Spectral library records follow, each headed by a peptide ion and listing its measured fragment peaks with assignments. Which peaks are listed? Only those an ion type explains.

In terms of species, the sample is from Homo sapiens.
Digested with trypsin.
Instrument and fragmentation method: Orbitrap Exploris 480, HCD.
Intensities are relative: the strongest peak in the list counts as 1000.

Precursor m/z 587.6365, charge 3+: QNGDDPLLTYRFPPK
120.08 : 202 "immonium F"
129.10 : 177 "y1-18"
136.08 : 1000 "immonium Y"
147.11 : 52 "y1"
244.16 : 33 "y2"
341.22 : 33 "y3"
512.17 : 38 "b5-18"
616.36 : 55 "y10^2"
759.90 : 43 "y13^2"
908.49 : 77 "y7"
1021.58 : 61 "y8"
Match probability: 99%

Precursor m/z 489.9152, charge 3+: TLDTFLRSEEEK
120.08 : 206 "immonium F"
129.10 : 257 "y1-18"
130.09 : 195 "y1-17"
147.11 : 206 "y1"
187.14 : 1000 "a2"
189.09 : 75 "int. DT-28"
197.13 : 24 "b2-18"
201.12 : 32 "int. LD-28"
215.14 : 87 "b2"
217.08 : 48 "int. DT"
229.12 : 26 "int. LD"
258.14 : 145 "y2-18"
276.16 : 89 "y2"
330.16 : 20 "b3"
346.14 : 44 "int. DTF-18"
364.15 : 18 "int. DTF"
387.19 : 25 "y3-18"
405.20 : 17 "y3"
445.73 : 18 "y7^2"
519.27 : 49 "y8^2"
560.78 : 17 "y9-18^2"
569.79 : 149 "y9^2"
618.30 : 59 "y10-18^2"
621.27 : 26 "y5"
627.30 : 352 "y10^2"
683.85 : 63 "y11^2"
760.35 : 22 "y6-17"
777.37 : 40 "y6"
872.45 : 23 "y7-18"
873.43 : 26 "y7-17"
890.46 : 63 "y7"
1037.52 : 52 "y8"
1063.53 : 17 "b9"
1138.57 : 18 "y9"
Match probability: 99%

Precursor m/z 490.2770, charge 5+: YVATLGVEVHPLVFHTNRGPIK
120.08 : 185 "immonium F"
129.10 : 322 "y1-18"
130.09 : 75 "y1-17"
136.08 : 1000 "immonium Y"
143.12 : 94 "int. VA-28"
145.10 : 120 "int. AT-28"
147.11 : 111 "y1"
157.10 : 125 "int. GV"
171.11 : 65 "int. VA"
173.09 : 99 "int. AT"
183.15 : 48 "int. PL-28"
187.14 : 270 "int. TL-28"
211.14 : 99 "int. PL"
215.14 : 45 "int. TL"
235.14 : 612 "a2"
237.13 : 77 "int. VH"
254.15 : 56 "int. VAT-18"
263.14 : 193 "b2"
272.16 : 43 "int. VAT"
286.14 : 99 "int. GVE"
310.21 : 45 "int. PLV"
334.18 : 49 "b3"
348.17 : 51 "int. EVH-18"
366.18 : 86 "int. EVH"
461.77 : 58 "y8^2"
535.29 : 53 "b10^2"
576.33 : 111 "y10-17^2"
584.84 : 45 "y10^2"
585.33 : 54 "y10^2 M+1"
634.02 : 139 "y17^3"
680.89 : 76 "b13-18^2"
684.42 : 46 "y6"
689.90 : 520 "b13^2"
749.43 : 113 "y13-18^2"
749.92 : 65 "y13-17^2"
758.43 : 168 "y13^2"
785.46 : 116 "y7"
807.96 : 52 "y14^2"
808.46 : 74 "y14^2 M+1"
863.48 : 57 "y15-18^2"
872.49 : 97 "y15^2"
922.52 : 101 "y8"
950.53 : 60 "y17^2"
Match probability: 99%